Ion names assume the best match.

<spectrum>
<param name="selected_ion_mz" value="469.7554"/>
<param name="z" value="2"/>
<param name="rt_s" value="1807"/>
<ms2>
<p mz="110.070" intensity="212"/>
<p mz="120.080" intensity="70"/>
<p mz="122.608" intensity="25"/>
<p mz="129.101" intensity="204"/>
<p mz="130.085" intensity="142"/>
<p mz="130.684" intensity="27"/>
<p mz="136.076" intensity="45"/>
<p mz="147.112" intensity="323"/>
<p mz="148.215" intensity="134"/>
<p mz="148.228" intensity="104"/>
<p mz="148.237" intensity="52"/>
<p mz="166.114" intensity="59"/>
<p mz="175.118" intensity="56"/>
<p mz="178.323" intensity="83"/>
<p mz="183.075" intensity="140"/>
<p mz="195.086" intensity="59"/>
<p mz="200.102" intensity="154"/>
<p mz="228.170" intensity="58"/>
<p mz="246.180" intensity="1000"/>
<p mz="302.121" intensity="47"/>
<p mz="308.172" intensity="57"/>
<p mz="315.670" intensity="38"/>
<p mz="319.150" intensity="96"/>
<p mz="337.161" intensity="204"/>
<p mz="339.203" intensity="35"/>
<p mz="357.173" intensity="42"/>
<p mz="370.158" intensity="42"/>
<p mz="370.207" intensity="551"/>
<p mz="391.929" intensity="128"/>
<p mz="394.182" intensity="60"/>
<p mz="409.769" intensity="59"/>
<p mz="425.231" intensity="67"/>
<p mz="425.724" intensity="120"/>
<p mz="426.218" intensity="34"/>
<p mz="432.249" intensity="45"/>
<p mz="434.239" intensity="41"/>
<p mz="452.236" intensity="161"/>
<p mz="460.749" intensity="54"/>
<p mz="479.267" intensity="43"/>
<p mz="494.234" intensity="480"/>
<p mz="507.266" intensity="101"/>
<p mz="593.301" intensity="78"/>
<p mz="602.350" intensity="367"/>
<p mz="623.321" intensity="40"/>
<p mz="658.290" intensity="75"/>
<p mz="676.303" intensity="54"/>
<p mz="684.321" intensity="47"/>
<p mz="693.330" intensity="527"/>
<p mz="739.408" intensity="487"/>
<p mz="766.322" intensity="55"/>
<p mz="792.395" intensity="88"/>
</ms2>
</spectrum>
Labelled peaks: 110.070 [Imm-H]; 129.101 [y1-H2O]; 130.085 [y1-NH3]; 147.112 [y1]; 183.075 [b2-NH3]; 195.086 [int(HG)]; 200.102 [b2]; 228.170 [y2-H2O]; 246.180 [y2]; 308.172 [int(HGI)]; 319.150 [b3-H2O]; 337.161 [b3]; 370.207 [y7^2]; 394.182 [b4]; 425.231 [y8-H2O^2]; 425.724 [y8-NH3^2]; 432.249 [y4]; 434.239 [y8^2]; 460.749 [precursor-H2O^2]; 479.267 [a5]; 507.266 [b5]; 602.350 [y6]; 676.303 [b7-NH3]; 693.330 [b7]; 739.408 [y7]; 792.395 [b8]
Interpretation: AQHGIADVK
Estimated probability: 0.99
Alternatives: none
Mods: none; Monoisotopic mass: 937.4981 Da; Mass error: -2.0 ppm; Explained intensity: 72%; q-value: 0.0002; Precursor neutral mass: 937.496 Da; Order not fixed by the main ion series: A6-D7

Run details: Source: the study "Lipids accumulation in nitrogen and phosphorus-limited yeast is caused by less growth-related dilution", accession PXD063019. The study covers Yarrowia lipolytica and Rhodotorula toruloides. Experimental condition: strain: IFO0880; material: cells; method: label-free data-dependent acquisition, Orbitrap Fusion Lumos. Protein digestion was performed with trypsin. Fragmentation method: HCD.